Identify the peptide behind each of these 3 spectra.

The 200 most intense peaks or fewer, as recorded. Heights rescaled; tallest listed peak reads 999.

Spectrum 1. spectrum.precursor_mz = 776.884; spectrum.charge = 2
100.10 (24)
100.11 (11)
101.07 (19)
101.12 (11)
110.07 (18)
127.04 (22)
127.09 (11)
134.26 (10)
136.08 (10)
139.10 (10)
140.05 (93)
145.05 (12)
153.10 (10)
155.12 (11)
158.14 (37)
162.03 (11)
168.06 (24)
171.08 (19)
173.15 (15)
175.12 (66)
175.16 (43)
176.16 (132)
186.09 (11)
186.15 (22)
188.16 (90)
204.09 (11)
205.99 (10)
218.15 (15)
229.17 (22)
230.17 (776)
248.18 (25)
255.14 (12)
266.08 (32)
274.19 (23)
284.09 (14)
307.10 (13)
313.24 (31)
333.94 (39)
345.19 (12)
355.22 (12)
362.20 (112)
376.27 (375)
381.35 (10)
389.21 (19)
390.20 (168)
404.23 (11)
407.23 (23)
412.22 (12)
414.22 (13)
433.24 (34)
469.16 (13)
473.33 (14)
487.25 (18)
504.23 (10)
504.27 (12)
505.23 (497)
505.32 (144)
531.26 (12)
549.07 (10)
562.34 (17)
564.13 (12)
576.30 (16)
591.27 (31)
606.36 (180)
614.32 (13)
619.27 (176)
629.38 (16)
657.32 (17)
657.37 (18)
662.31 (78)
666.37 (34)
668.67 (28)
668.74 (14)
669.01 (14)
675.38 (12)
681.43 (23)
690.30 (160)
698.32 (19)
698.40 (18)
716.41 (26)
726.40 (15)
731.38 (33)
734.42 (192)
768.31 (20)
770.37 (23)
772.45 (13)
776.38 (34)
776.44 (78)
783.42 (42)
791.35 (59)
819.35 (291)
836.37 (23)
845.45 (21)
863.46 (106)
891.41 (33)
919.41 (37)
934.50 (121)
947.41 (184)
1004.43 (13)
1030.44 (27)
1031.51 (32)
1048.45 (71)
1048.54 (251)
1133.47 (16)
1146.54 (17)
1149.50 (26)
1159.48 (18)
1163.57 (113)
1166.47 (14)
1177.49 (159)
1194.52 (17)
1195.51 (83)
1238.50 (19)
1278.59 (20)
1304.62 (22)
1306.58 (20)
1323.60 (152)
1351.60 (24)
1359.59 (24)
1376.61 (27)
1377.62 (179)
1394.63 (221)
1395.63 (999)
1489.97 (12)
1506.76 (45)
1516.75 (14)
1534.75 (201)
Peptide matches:
1. [TMT6plex]-C[Carbamidomethyl]DNAEQTEK[TMT6plex] [99%]
PTMs: a TMT 6/10/11-plex tag on the N-terminus, carbamidomethylation on C1 and a TMT 6/10/11-plex tag on K9; Intensity explained: 53%; Protein match: Uncharacterized protein (NEMVEDRAFT_v1g224047, A8DUW1)
Peak assignments: cleaved tag at 230.17, b2 at 505.23, y1 at 376.27, b5 at 819.35, y7 at 1048.54, y4 at 734.42, b6 at 947.41, y3 at 606.36, b3 at 619.27, b1 at 390.20, b4 at 690.30, b8 at 1177.49, y2 at 505.32, y6 at 934.50, y8 at 1163.57, a1 at 362.20, y5 at 863.46, a4 at 662.31, b7 at 1048.45, a5 at 791.35, a6 at 919.41, y7-NH3 at 1031.51, a3 at 591.27, b7-H2O at 1030.44, a8 at 1149.50, y4-H2O at 716.41, y5-H2O at 845.45, imm. Q at 101.07, b8-H2O at 1159.48, y8-NH3 at 1146.54, NA internal at 186.09

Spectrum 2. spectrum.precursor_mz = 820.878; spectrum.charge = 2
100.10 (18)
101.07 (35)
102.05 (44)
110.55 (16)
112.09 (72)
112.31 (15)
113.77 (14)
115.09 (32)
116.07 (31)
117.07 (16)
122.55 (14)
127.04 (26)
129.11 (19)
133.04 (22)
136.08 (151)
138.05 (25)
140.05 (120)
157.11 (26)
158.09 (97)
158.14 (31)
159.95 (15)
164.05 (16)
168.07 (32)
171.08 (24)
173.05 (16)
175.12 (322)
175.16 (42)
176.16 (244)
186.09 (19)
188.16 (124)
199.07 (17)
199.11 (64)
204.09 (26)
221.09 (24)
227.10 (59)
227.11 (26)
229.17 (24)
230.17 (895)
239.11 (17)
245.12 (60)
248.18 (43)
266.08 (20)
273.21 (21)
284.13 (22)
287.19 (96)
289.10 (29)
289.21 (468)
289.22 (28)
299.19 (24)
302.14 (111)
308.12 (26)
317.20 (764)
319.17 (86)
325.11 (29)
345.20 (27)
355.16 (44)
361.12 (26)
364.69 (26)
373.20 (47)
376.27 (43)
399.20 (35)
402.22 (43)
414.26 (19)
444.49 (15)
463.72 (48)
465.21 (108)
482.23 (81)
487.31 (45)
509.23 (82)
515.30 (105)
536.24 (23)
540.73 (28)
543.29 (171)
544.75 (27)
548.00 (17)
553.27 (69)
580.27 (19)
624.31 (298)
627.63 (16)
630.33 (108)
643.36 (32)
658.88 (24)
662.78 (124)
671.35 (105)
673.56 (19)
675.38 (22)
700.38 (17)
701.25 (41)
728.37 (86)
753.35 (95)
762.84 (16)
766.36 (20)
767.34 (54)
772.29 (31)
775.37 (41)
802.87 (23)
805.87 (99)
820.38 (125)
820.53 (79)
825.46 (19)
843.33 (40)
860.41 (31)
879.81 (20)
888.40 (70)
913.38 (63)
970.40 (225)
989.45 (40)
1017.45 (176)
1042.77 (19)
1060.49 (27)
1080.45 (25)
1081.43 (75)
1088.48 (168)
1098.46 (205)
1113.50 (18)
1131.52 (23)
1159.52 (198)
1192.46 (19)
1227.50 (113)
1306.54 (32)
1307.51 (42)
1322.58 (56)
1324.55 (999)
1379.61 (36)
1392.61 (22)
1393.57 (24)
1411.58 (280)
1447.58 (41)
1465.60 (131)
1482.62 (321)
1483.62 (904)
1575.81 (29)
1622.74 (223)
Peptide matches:
1. [TMT6plex]-SPEQGC[Carbamidomethyl]EAAYGSR [99%]
PTMs: a TMT 6/10/11-plex tag on the N-terminus and carbamidomethylation on C6; Intensity explained: 61%; Protein match: ShKT domain-containing protein (NEMVEDRAFT_v1g240969, A7RVH8)
Peak assignments: y12 at 1324.55, cleaved tag at 230.17, b1 at 317.20, a1 at 289.21, y1 at 175.12, y6 at 624.31, y9 at 970.40, y10 at 1098.46, b9 at 1159.52, b7 at 1017.45, b3 at 543.29, b8 at 1088.48, imm. Y at 136.08, y12^2 at 662.78, y11 at 1227.50, y3-NH3 at 302.14, y4-NH3 at 465.21, b4 at 671.35, a3 at 515.30, y1-NH3 at 158.09, y7 at 753.35, b5 at 728.37, y3 at 319.17, y4 at 482.23, y10-NH3 at 1081.43, imm. R-NH3 at 112.09, b6 at 888.40, y5 at 553.27, PE-CO internal at 199.11, y8 at 913.38, y2-NH3 at 245.12, PE internal at 227.10, b10 at 1322.58, imm. E at 102.05, PEQ internal at 355.16, PEQGC[Carbamidomethyl]E internal at 701.25, a7 at 989.45, b11 at 1379.61, imm. Q at 101.07, y12-H2O at 1306.54, a4 at 643.36, a6 at 860.41, y10-H2O^2 at 540.73, a8 at 1060.49, y1-H2O at 157.11, YGS internal at 308.12, C[Carbamidomethyl]EA internal at 361.12, y10-H2O at 1080.45, YG internal at 221.09, y5-NH3 at 536.24, imm. C(cam) at 133.04, imm. R at 129.11, QG internal at 186.09, b2 at 414.26, a5 at 700.38

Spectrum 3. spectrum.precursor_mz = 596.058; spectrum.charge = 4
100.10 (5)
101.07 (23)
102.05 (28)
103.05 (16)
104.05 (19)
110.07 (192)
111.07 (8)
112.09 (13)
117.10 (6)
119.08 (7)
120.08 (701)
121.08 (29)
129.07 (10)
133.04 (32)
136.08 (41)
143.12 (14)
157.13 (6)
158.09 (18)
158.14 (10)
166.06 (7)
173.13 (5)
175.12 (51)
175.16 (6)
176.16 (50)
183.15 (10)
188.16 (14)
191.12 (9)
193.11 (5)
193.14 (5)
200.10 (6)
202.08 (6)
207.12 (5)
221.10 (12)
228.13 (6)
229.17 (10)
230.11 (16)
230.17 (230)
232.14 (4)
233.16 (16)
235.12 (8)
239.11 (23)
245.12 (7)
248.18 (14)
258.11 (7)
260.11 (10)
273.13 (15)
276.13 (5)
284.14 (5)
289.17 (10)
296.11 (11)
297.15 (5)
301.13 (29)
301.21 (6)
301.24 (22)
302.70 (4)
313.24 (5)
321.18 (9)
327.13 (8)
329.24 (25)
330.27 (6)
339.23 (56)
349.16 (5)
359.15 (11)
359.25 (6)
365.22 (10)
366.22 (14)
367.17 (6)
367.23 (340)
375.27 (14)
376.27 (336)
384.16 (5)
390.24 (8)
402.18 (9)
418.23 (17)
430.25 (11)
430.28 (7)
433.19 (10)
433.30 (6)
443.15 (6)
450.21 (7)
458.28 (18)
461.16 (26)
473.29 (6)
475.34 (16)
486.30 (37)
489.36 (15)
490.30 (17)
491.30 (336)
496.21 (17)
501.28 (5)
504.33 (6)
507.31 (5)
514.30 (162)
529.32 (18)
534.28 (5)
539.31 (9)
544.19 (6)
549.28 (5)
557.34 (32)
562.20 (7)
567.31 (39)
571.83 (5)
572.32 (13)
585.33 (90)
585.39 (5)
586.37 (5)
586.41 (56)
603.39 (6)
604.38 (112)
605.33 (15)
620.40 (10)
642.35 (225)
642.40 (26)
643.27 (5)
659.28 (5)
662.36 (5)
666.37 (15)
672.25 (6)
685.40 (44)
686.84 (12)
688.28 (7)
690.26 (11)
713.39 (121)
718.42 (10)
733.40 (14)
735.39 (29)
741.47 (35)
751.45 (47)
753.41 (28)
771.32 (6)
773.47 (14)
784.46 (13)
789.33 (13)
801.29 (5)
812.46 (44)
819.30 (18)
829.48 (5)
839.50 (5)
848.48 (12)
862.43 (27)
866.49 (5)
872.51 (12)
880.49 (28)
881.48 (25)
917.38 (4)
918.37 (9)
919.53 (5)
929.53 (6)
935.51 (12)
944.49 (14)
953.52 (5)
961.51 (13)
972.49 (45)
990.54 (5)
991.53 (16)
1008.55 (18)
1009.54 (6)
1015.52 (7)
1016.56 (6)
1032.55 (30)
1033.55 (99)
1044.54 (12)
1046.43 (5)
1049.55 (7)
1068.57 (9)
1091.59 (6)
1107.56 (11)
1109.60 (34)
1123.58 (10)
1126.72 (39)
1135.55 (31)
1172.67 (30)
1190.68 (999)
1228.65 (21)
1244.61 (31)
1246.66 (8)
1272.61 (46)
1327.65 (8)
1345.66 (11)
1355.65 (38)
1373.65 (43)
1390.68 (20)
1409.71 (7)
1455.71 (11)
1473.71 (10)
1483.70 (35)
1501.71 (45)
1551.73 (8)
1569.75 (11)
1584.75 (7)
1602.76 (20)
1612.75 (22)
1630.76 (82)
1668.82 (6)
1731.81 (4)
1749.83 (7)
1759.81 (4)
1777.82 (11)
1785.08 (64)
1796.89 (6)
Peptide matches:
1. [TMT6plex]-HFAGAVC[Carbamidomethyl]YHTQEFIDK[TMT6plex] [99%]
PTMs: a TMT 6/10/11-plex tag on the N-terminus, carbamidomethylation on C7 and a TMT 6/10/11-plex tag on K16; Intensity explained: 62%; Protein match: Uncharacterized protein (NEMVEDRAFT_v1g171362, A7SJR5)
Peak assignments: imm. F at 120.08, b1 at 367.23, y1 at 376.27, y2 at 491.30, cleaved tag at 230.17, b4 at 642.35, imm. H at 110.07, b2 at 514.30, b5 at 713.39, y3 at 604.38, b3 at 585.33, b12 at 1630.76, a1 at 339.23, y4 at 751.45, b9 at 1272.61, b7 at 972.49, b11 at 1501.71, a5 at 685.40, b6 at 812.46, b10 at 1373.65, imm. Y at 136.08, b10-H2O at 1355.65, a2 at 486.30, b11-H2O at 1483.70, y7 at 1109.60, imm. C(cam) at 133.04, a3 at 557.34, a9 at 1244.61, b8 at 1135.55, imm. F isotope at 121.08, YH internal at 301.13, y5 at 880.49, imm. E at 102.05, C[Carbamidomethyl]YH internal at 461.16, imm. Q at 101.07, HT internal at 239.11, b12-H2O at 1612.75, y8-H2O at 1228.65, a12 at 1602.76, y6 at 1008.55, HTQE internal at 496.21, y6-NH3 at 991.53, TQ internal at 230.11, YH-CO internal at 273.13, a7 at 944.49, a6 at 784.46, HT-H2O internal at 221.10, a8 at 1107.56, a10 at 1345.66, b13 at 1777.82, TQE internal at 359.15, y10 at 1569.75, a11 at 1473.71, VC[Carbamidomethyl] internal at 260.11, AG internal at 129.07, YHT internal at 402.18, y8 at 1246.66, imm. H isotope at 111.07, y10-H2O at 1551.73, QE internal at 258.11, y9 at 1409.71, C[Carbamidomethyl]YHT internal at 562.20, a13 at 1749.83, y11 at 1668.82, y2-H2O at 473.29, y13 at 1796.89, GAV internal at 228.13, HTQ internal at 367.17, y7-H2O at 1091.59, AGA internal at 200.10, y1-NH3 at 359.25, y3-H2O at 586.37, FAG internal at 276.13, YHT-H2O internal at 384.16, y6-H2O at 990.54, HTQ-H2O internal at 349.16, b13-H2O at 1759.81, y3^2 at 302.70

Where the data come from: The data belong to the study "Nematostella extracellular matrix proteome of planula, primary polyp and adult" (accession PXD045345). The sample derives from Nematostella vectensis. Digestion was done with trypsin. Spectra from Q Exactive.